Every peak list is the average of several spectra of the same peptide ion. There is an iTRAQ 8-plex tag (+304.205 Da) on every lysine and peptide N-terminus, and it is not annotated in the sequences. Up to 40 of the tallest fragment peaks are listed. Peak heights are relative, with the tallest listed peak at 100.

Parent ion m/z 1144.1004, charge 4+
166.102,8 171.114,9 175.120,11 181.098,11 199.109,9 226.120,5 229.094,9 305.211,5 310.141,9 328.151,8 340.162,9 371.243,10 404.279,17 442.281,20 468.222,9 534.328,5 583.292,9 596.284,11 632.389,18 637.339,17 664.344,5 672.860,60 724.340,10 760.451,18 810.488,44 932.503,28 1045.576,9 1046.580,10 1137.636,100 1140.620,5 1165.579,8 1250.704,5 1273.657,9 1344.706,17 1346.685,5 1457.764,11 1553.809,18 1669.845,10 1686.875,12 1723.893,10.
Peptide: VEVQGDLNNALTQPQNQQQLNNVAVN(+0.98)STLPTEPATVAPVR
Confidence in the match: 0.80
Annotation:
ion	m/z
y11+	1137.636
y8+	810.488
b6+	932.503
y4+	442.281
b4+	760.451
b3+	632.389
y15+	1553.809
b1+	404.279
b10+	1344.706
b13+	1686.875
b11+	1457.764
int. PQNQQ	596.284
int. PT-H2O	181.098
y1+	175.120
int. PQNQQQ	724.340
y17+	1723.893
b13-NH3+	1669.845
y3+	371.243
b7+ isotope	1046.580
int. QPQN	468.222
int. PTE-H2O	310.141
b9+	1273.657
int. PT	199.109
b7+	1045.576
int. NN	229.094
int. VA	171.114
int. PQN	340.162
int. PTE	328.151
int. QP	226.120
y12+	1250.704
tag ion	305.211

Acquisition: Sample from Escherichia coli. Spectra were acquired by HCD fragmentation.